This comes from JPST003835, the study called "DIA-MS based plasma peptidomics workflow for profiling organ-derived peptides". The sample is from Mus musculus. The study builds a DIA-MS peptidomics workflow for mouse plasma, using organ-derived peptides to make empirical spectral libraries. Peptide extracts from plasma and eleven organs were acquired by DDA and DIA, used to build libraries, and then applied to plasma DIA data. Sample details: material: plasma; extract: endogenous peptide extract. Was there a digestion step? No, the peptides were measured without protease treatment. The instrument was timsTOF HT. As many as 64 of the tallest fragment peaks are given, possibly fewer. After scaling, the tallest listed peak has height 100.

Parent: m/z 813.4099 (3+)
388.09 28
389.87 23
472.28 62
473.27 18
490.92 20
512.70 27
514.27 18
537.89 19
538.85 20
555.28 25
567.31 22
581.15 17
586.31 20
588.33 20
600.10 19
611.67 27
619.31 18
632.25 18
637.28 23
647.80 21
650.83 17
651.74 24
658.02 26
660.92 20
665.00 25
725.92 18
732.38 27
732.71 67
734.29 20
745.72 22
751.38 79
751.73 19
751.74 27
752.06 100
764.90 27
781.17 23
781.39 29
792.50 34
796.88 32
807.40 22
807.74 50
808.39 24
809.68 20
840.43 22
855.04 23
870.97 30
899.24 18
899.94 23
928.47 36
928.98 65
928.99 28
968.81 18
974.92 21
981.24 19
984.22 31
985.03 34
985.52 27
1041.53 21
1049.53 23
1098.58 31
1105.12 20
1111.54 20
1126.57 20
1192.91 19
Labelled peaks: y4 472.28, y11(2+) 586.31, y16(2+) 870.97, y17(2+) 928.47, y18(2+) 985.03, y19(2+) 1049.53, y20(3+) 732.38, y21(2+) 1126.57, y21(3+) 751.38, precursor-18(3+) 807.40, precursor-17(3+) 807.74, y20(3+)+i 732.71, y17(2+)+i 928.98
Proposed peptide: GEGPELDVNMPKADVDISVPKLD
Chance of being right: 0.90
Close rivals: none found
PTMs: none | Formula: C105H172N26O38S | Theoretical neutral mass: 2437.2047 Da